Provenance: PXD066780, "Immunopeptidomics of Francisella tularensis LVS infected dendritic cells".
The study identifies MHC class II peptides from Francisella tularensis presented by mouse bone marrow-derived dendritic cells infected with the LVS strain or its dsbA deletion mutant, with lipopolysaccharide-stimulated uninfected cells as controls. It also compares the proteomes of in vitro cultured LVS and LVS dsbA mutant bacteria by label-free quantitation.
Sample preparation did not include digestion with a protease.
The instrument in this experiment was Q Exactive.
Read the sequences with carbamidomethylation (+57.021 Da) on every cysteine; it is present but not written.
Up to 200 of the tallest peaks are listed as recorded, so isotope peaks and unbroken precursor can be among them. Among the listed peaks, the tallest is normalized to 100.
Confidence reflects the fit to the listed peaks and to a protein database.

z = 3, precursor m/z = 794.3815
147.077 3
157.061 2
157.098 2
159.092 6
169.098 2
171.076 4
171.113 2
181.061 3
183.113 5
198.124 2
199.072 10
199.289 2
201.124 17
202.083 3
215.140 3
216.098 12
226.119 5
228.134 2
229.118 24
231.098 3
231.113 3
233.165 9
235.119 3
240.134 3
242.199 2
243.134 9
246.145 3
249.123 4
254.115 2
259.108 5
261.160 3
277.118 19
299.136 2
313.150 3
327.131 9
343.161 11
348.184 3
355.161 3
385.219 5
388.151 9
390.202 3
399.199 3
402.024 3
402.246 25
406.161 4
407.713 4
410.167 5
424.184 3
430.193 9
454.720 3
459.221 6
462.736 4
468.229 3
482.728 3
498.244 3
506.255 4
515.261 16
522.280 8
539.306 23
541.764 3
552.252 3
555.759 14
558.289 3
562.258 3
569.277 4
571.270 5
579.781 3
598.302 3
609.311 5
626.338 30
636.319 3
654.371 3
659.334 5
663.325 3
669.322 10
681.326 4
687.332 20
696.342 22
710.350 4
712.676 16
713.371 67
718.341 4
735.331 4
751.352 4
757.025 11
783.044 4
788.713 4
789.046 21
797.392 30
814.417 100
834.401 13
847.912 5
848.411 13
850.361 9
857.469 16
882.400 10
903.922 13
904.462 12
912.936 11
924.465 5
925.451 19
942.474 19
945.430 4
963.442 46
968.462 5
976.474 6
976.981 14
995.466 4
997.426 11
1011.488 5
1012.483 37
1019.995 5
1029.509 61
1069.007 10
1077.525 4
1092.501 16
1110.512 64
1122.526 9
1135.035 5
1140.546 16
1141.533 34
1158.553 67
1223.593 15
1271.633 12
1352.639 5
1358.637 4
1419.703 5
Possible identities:
1) IDNSKEFEFIESQTSSHRIN | 0.99
Molecular formula: C102H157N29O37
Monoisotopic mass: 2380.1295 Da
Error: -2.9 ppm
Protein match: C-type lectin domain family 7 member A (Clec7a, Q6QLQ4)
Taxon: Mus musculus
Residues whose order the peaks leave open: I1-D2, I19-N20
Explained peaks: 201.124 -> a(2), 202.083 -> int(NS), 215.140 -> int(IE-28), 216.098 -> int(SQ), 228.134 -> y(2)-18, 229.118 -> b(2), 233.165 -> int(FI-28), 243.134 -> int(IE), 246.145 -> y(2), 249.123 -> int(EF-28), 259.108 -> int(EF-18), 261.160 -> int(FI), 277.118 -> int(EF), 343.161 -> b(3), 348.184 -> y(6)-18^2+, 385.219 -> y(3)-17, 388.151 -> int(EFE-18), 390.202 -> int(EFI), 399.199 -> y(7)-17^2+, 402.246 -> y(3), 406.161 -> int(EFE), 407.713 -> y(7)^2+, 424.184 -> int(FEF), 430.193 -> b(4), 459.221 -> int(NSKE), 462.736 -> y(8)-18^2+, 468.229 -> int(SSHR), 506.255 -> y(9)-18^2+, 515.261 -> y(9)^2+, 522.280 -> y(4)-17, 539.306 -> y(4), 555.759 -> b(9)^2+, 558.289 -> b(5), 571.270 -> y(10)-17^2+, 579.781 -> y(10)^2+, 609.311 -> y(5)-17, 626.338 -> y(5), 636.319 -> y(11)^2+, 659.334 -> a(6), 669.322 -> b(6)-18, 687.332 -> b(6), 696.342 -> y(6)-17, 713.371 -> y(6), 788.713 -> p-17^3+, 797.392 -> y(7)-17, 814.417 -> y(7), 834.401 -> b(7), 847.912 -> y(14)^2+, 903.922 -> y(15)-17^2+, 924.465 -> y(8)-18, 925.451 -> y(8)-17, 942.474 -> y(8), 945.430 -> b(8)-18, 963.442 -> b(8), 976.474 -> y(16)^2+, 1012.483 -> y(9)-17, 1019.995 -> y(17)^2+, 1029.509 -> y(9), 1092.501 -> b(9)-18, 1110.512 -> b(9), 1140.546 -> y(10)-18, 1141.533 -> y(10)-17, 1158.553 -> y(10), 1223.593 -> b(10), 1271.633 -> y(11), 1352.639 -> b(11)